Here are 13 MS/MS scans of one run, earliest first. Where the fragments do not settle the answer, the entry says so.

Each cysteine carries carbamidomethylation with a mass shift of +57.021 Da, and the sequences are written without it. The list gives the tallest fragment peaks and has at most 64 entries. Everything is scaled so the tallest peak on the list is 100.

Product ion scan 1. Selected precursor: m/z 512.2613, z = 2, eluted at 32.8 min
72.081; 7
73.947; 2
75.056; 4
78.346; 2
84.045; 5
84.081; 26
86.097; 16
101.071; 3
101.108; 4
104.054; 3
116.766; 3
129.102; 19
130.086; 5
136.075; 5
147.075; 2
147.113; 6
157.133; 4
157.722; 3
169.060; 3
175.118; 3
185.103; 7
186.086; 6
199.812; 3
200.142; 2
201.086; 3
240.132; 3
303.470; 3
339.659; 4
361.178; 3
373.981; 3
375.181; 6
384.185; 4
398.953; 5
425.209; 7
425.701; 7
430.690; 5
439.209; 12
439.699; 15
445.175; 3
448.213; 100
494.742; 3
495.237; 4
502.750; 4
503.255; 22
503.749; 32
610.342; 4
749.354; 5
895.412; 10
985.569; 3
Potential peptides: unassigned

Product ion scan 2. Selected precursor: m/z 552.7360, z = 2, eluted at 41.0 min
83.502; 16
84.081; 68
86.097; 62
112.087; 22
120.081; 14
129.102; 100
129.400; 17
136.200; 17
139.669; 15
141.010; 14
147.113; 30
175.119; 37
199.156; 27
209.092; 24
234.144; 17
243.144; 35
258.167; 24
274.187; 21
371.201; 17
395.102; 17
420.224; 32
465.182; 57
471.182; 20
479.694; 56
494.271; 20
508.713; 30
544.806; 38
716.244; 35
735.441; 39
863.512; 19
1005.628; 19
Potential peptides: none found

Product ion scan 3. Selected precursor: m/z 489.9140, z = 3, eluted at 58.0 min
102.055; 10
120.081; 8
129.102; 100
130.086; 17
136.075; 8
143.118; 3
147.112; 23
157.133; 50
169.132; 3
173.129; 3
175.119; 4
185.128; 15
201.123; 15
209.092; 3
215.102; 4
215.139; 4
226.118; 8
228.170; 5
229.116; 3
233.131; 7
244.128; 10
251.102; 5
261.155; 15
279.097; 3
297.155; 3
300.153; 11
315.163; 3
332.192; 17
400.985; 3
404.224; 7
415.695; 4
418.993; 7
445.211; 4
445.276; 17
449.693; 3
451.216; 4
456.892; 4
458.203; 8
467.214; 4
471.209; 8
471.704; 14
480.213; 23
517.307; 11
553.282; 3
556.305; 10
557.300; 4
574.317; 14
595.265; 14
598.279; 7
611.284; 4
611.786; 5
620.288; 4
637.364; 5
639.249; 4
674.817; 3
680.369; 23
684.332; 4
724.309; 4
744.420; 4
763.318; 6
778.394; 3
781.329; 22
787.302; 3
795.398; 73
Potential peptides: no confident match
Seems to contain ions of: AIDYLQTR (2+), giving y1 175.119, b2 185.128, b3 300.153, y3 404.224, y4 517.307, y5 680.369, y6 795.398

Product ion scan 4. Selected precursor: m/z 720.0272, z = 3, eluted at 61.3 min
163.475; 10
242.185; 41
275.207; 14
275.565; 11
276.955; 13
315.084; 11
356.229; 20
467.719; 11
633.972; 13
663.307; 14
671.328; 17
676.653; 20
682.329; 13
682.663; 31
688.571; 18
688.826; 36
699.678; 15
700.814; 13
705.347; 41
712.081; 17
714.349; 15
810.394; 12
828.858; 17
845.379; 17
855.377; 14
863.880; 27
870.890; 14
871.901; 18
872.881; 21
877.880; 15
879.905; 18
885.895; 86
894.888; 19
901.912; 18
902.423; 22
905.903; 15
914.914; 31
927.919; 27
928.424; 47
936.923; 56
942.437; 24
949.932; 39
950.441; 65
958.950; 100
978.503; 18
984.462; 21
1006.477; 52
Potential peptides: unknown

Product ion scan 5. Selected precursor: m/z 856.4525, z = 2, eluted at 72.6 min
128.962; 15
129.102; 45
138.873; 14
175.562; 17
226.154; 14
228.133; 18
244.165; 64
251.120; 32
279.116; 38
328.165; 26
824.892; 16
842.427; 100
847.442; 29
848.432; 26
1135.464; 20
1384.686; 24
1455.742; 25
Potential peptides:
  KQASTADVYLNQFVK 60%
Matched peaks:
129.102: y1-H2O
847.442: p-H2O 2+
1384.686: y12
1455.742: y13

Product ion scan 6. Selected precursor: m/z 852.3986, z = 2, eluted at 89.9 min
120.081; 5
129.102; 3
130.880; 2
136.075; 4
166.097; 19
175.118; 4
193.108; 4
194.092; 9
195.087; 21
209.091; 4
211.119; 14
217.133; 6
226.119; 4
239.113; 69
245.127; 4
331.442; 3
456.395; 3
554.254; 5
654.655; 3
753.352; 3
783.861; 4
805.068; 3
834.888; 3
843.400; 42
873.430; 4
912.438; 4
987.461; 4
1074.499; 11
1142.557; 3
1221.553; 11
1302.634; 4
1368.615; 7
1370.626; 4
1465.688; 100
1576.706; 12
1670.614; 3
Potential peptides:
  GEVEFQNVSFQYEK 60%
Matched peaks:
120.081: F immonium
129.102: y1-H2O
136.075: Y immonium
843.400: p-H2O 2+
1142.557: y9

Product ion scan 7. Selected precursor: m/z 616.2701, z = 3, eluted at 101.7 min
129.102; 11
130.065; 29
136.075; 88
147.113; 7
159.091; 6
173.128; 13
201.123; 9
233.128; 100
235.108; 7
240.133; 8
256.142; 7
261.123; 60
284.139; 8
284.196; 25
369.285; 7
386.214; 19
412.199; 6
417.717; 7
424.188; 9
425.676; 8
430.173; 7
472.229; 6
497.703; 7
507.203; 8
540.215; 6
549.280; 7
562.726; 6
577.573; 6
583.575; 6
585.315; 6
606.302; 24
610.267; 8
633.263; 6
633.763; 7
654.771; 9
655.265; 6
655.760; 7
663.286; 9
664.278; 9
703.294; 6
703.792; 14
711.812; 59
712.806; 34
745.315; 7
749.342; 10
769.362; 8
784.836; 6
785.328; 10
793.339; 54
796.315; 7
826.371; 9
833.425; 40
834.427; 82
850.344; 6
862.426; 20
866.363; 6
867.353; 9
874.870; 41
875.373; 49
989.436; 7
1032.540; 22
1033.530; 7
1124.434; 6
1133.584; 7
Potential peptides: no reliable match

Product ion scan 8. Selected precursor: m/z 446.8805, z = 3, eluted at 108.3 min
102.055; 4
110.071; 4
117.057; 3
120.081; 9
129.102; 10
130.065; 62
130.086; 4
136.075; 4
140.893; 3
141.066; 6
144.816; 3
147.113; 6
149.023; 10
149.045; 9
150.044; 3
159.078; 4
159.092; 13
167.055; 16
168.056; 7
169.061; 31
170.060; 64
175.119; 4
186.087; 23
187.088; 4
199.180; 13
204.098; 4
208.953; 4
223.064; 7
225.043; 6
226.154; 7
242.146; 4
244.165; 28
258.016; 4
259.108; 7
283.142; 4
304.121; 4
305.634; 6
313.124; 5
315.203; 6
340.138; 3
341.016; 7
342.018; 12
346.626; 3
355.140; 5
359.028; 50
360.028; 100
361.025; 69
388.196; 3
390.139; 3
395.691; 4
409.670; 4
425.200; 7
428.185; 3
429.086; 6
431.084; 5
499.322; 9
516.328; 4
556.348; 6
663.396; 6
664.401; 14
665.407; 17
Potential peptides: not identified

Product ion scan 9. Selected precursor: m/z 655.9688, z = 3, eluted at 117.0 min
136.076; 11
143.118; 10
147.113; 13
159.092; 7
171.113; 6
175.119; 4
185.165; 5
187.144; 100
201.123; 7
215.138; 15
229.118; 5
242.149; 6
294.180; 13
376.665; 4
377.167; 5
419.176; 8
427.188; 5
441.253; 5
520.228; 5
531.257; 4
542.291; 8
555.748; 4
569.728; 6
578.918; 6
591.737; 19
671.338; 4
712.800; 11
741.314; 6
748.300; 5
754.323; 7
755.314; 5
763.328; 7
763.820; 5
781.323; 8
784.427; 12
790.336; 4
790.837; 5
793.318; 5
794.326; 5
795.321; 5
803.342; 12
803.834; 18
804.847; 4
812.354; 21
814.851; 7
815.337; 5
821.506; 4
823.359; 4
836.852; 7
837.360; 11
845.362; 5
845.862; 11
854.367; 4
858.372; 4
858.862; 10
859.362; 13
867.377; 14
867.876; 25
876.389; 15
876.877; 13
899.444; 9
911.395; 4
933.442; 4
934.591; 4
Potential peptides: not identified

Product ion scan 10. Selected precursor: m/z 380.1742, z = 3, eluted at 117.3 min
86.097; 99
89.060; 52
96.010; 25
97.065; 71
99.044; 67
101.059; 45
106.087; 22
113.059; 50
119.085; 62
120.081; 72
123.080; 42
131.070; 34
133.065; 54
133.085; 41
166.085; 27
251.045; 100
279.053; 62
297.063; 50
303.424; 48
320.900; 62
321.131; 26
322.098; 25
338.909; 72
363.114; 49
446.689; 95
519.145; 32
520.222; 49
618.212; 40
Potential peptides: unidentified

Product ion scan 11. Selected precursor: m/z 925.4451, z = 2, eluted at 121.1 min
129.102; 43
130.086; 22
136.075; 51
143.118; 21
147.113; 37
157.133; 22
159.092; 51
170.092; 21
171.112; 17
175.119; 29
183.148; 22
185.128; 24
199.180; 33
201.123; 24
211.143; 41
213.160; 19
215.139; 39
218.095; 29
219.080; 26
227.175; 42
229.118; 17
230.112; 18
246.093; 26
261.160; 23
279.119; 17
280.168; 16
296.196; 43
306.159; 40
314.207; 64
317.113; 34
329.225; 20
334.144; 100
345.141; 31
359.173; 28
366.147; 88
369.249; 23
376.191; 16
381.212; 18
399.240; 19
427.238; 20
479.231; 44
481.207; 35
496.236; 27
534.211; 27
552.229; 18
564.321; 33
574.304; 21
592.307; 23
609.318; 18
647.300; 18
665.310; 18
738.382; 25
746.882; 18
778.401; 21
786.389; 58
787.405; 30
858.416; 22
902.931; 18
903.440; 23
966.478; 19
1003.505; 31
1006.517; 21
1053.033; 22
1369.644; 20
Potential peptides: unidentified

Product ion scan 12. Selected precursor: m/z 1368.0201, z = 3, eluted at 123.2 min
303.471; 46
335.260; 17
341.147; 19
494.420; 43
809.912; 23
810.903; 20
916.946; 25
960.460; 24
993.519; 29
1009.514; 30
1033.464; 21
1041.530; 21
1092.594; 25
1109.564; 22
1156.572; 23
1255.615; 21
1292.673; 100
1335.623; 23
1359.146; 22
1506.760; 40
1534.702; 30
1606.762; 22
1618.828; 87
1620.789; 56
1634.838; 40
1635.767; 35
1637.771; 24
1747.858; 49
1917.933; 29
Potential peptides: no reliable match

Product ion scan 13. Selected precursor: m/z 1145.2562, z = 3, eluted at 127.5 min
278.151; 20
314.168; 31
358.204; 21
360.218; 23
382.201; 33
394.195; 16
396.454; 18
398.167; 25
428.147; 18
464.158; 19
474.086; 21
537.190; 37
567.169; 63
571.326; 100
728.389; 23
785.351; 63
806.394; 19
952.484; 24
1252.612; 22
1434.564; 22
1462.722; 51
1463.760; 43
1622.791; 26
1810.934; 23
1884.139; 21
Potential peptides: none found

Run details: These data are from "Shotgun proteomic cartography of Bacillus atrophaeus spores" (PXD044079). The biological material was derived from Bacillus atrophaeus ATCC 9372. Sample details: strain: ATCC 9372; material: spores; extract: SDS-PAGE single band, trypsin digest. Cleaved with trypsin. Source instrument: Q Exactive HF.